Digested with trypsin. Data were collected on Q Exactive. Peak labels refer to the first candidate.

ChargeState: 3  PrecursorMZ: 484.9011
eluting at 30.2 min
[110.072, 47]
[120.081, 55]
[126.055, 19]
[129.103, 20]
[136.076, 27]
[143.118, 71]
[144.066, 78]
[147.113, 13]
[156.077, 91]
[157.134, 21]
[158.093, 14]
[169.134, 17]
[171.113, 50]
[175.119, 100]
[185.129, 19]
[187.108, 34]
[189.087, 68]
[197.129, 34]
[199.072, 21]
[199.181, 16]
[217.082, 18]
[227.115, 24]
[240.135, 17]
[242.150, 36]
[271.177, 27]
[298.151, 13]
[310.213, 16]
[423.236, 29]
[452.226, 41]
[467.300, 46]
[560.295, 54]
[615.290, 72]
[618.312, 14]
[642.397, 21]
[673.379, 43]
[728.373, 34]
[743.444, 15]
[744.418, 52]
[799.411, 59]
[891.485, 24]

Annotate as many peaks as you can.
y1 at 175.119; y3 at 423.236; y4 at 560.295; y5 at 673.379; y6 at 744.418; y7 at 891.485; b2 at 217.082; y1-17 at 158.093; b2-18 at 199.072; a2 at 189.087; imm. H at 110.072; imm. F at 120.081

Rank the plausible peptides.
DTGSSNFALHTFR
Assignment confidence: 0.99

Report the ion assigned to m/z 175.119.
You are looking at y1 at m/z 175.119, which corresponds to the last residue (R), charge 1+.

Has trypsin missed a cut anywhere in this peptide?
No.

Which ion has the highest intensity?
At m/z 175.119: y1, corresponding to the last residue (R), charge 1+.

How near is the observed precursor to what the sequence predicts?
The computed m/z is 484.9004; the error is therefore +1.5 ppm.